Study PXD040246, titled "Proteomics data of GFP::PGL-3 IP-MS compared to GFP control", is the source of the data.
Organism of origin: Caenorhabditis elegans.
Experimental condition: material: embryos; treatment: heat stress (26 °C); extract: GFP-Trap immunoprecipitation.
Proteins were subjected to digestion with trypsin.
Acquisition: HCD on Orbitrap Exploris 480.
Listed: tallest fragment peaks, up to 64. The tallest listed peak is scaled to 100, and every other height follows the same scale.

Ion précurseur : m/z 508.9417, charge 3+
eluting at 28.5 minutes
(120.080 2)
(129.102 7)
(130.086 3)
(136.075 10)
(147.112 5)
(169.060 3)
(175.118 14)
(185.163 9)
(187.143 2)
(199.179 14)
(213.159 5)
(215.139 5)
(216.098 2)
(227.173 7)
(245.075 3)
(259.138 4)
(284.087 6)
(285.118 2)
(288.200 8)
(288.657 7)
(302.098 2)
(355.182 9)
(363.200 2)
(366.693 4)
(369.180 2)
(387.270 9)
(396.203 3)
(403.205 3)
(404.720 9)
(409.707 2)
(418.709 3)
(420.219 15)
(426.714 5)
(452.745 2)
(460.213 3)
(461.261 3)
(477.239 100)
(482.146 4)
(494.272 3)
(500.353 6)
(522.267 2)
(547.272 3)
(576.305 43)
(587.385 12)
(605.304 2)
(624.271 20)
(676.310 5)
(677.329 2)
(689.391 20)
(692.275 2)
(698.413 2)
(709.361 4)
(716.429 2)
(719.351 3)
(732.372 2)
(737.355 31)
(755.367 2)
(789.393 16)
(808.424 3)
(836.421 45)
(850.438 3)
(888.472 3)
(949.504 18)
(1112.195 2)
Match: SQVHD(cam)IVLVGGSTR
Conf.: 40%
Other possibilities: SQVH(cam)DIVLVGGSTR (confidence 30%)
Localization is not certain.
Precursor neutral mass: 1523.803 Da
Peaks accounted for for the leading candidate:
| m/z | ion |
|---|---|
| 175.118 | y1 |
| 185.163 | internal-IV-CO |
| 213.159 | internal-IV |
| 216.098 | b2 |
| 259.138 | y2-NH3 |
| 288.657 | y6²⁺ |
| 363.200 | y3 |
| 369.180 | b6²⁺ |
| 409.707 | b7-H2O²⁺ |
| 418.709 | b7²⁺ |
| 420.219 | y4 |
| 460.213 | y5-NH3 |
| 477.239 | y5 |
| 522.267 | internal-VHD(cam)I |
| 576.305 | y6 |
| 624.271 | b5 |
| 689.391 | y7 |
| 709.361 | a6 |
| 719.351 | b6-H2O |
| 737.355 | b6 |
| 808.424 | a7 |
| 836.421 | b7 |
| 949.504 | b8 |